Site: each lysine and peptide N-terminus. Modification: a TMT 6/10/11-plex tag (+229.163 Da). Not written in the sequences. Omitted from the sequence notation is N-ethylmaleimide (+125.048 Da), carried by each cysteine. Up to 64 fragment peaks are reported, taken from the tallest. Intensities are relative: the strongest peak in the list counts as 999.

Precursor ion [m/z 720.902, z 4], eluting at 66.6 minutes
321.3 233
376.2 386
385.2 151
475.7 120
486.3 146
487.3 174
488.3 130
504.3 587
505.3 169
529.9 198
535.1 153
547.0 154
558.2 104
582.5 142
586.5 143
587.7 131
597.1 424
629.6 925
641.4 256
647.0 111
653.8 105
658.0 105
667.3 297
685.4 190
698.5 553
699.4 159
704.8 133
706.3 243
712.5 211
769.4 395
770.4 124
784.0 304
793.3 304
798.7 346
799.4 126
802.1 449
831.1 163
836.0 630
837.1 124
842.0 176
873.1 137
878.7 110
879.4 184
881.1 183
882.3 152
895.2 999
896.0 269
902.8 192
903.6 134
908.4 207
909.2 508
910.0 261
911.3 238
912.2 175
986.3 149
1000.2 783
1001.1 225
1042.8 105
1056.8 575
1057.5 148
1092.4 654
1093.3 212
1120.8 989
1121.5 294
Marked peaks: 376.2 y1+; 504.3 y2+; 641.4 y3+; 321.3 y3++; 698.5 y4+; 769.4 y5+; 385.2 y5++; 547.0 y8++; 798.7 y18+++; 529.9 b7++; 647.0 b9++; 802.1 b11++; 895.2 b12++; 597.1 b12+++; 629.6 b13+++; 1000.2 b14++; 1056.8 b15++; 1092.4 b16++; 1120.8 b17++; 836.0 b19+++; 487.3 y2-NH3+; 486.3 y2-H2O+ or b10+++; 505.3 y2+ M+1; 699.4 y4+ M+1; 770.4 y5+ M+1
Suggested sequence: EEGFPIRPHYFWPLLAGHQK, confident, 99%
PTMs: only the fixed ones
Chemical formula: C133[13C]8H204N32[15N]2O31
Calculated mass: 2879.5641 Da
Matched intensity: 59%
Backbone bonds with an ion: 12 of 19
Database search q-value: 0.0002
Protein match: Leucine-rich PPR motif-containing protein, mitochondrial (Lrpprc, Q6PB66)
Organism: Mus musculus

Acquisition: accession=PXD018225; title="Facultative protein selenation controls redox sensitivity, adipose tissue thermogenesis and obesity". Sample from Mus musculus. For digestion, trypsin was used. Run on LTQ Orbitrap Velos, fragmented with CID. MS2 resolution: low (0.5 m/z tolerance).